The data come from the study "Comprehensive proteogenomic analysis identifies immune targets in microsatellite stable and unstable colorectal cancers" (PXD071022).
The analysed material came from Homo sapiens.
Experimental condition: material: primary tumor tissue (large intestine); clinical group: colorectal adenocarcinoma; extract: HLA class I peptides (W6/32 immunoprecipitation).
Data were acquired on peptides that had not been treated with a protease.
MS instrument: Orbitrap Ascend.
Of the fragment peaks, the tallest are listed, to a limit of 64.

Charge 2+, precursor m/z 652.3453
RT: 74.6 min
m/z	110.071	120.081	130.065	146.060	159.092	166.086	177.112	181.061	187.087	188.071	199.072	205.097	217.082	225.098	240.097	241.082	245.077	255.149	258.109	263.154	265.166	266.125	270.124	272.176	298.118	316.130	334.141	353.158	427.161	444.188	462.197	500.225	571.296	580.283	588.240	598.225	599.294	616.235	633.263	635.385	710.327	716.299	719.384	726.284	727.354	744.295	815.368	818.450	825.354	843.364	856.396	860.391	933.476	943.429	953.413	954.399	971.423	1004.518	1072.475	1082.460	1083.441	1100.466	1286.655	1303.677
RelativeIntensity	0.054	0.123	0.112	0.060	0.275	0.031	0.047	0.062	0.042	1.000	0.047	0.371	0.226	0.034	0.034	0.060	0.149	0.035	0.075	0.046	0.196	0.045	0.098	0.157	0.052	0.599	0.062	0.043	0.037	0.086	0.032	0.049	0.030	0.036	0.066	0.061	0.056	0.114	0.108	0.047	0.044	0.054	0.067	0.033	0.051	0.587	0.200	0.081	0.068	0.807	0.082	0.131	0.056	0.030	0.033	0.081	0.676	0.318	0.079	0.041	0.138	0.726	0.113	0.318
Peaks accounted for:
- y1, 205.10
- p, 1303.68
- y8, 1004.52
- immonium W, 159.09
- a2, 272.18
- y6, 818.45
- y5, 719.38
- y7, 933.48
- y1-18, 187.09
ID: WIADVETKRW (90%)
Precursor error: +3.0 ppm
Bond coverage: 5 of 9
Source protein: E3 ISG15--protein ligase HERC5 (HERC5, Q9UII4)
Protein positions: 399-408
Organism: Homo sapiens
Measured neutral mass: 1302.676 Da
Order not fixed by the main ion series: W1-I2, E6-R9
Probable second peptide in the scan: DEFSHQVQEW [z=2] - b2 245.08, y2 334.14, y3 462.20, b5 616.24, b6 744.30, b7 843.36, b8 971.42, b9 1100.47